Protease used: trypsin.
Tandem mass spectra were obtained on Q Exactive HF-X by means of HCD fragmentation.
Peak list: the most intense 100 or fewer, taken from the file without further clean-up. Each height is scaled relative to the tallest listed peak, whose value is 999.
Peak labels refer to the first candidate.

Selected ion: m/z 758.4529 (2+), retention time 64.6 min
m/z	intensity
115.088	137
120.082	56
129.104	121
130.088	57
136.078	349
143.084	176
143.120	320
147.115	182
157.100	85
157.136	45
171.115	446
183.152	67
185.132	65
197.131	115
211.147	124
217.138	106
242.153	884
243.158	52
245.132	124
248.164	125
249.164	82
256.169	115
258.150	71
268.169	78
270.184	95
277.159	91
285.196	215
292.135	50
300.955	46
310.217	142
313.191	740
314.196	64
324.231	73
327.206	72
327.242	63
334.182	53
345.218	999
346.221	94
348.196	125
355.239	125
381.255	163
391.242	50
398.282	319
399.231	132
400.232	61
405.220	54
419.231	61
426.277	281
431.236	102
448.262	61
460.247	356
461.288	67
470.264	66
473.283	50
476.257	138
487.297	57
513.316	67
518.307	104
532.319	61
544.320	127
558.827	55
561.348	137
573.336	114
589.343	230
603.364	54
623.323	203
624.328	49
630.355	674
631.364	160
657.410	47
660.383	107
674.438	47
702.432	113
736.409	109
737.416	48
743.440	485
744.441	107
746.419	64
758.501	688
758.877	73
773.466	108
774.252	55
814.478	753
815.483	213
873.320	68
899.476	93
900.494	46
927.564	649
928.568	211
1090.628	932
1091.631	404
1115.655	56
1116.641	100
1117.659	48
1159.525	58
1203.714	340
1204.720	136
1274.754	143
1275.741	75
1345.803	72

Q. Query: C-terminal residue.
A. Lysine (K)

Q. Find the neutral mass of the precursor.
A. The value is 1514.891 Da, the product of (m/z − 1.00728) and 2.

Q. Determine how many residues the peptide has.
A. 15 amino acid residues.

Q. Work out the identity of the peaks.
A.
- 115.088: int AA-CO
- 129.104: y1-H2O
- 130.088: y1-NH3
- 136.078: imm Y
- 143.084: int AA
- 143.120: a2
- 147.115: y1
- 157.136: int LA-CO
- 171.115: b2
- 185.132: int LA
- 242.153: b3
- 243.158: b3 iso1
- 248.164: y2
- 249.164: int LY-CO
- 256.169: int LAA
- 277.159: int LY
- 285.196: a4
- 313.191: b4
- 314.196: b4 iso1
- 327.206: y3-H2O
- 345.218: y3
- 346.221: y3 iso1
- 348.196: int ALY
- 355.239: int LAIG
- 398.282: a5
- 399.231: y8-NH3 2+
- 419.231: int AALY
- 426.277: b5
- 460.247: y4
- 561.348: a6
- 573.336: y5
- 589.343: b6
- 630.355: y6
- 674.438: a7
- 702.432: b7
- 743.440: y7
- 744.441: y7 iso1
- 773.466: b8
- 814.478: y8
- 815.483: y8 iso1
- 927.564: y9
- 928.568: y9 iso1
- 1090.628: y10
- 1091.631: y10 iso1
- 1203.714: y11
- 1204.720: y11 iso1
- 1274.754: y12
- 1345.803: y13

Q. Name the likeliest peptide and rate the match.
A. GLAALYLAIGLDPTK
Chance of being right: 0.99